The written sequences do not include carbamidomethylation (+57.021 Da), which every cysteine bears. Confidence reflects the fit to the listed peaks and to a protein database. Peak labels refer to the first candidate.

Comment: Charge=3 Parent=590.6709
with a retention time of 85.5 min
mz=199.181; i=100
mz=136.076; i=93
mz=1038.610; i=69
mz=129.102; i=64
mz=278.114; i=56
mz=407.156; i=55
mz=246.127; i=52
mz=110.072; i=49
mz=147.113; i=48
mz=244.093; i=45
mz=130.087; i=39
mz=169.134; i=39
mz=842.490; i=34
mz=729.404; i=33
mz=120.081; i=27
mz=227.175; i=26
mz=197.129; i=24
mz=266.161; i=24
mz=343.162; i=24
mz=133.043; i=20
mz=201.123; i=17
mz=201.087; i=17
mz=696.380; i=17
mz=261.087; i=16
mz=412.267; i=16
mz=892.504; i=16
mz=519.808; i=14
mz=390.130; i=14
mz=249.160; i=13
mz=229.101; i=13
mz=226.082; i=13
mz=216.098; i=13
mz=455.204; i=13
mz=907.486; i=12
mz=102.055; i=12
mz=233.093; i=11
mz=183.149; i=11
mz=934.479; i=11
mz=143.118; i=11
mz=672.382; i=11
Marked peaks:
y(1)+	147.113
y(3)+	412.267
y(5)+	672.382
y(6)+	729.404
y(7)+	842.490
y(9)+	1038.610
y(9)++	519.808
b(2)+	227.175
y(1)-H2O+	129.102
y(1)-NH3+	130.087
a(2)+	199.181
internal VP-CO	169.134
internal VP	197.129
internal NE-CO	216.098
internal NE-H2O	226.082
internal NE	244.093
internal HK	266.161
internal YN	278.114
internal NEV	343.162
internal YNE	407.156
internal GPYH	455.204
imm. E	102.055
imm. H	110.072
imm. Y	136.076
Putative IDs:
  LLYNEVPVLGPYHKK 99%
Modifications: none | Monoisotopic mass: 1768.9876 Da | Precursor mass error: +1.9 ppm | Backbone bonds with an ion: 7 of 14 | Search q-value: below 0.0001 | Organism: Mus musculus | Observed mass: 1768.991 Da | Stretches of unproven order: Y3-V6, P7-V8, P11-Y12, H13-K14

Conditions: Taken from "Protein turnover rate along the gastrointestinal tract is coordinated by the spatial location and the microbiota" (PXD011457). The sample was sourced from Mus musculus. Sample conditions: fraction: SAX fraction pH 11. Digestion enzyme: trypsin. Fragmentation technique: HCD.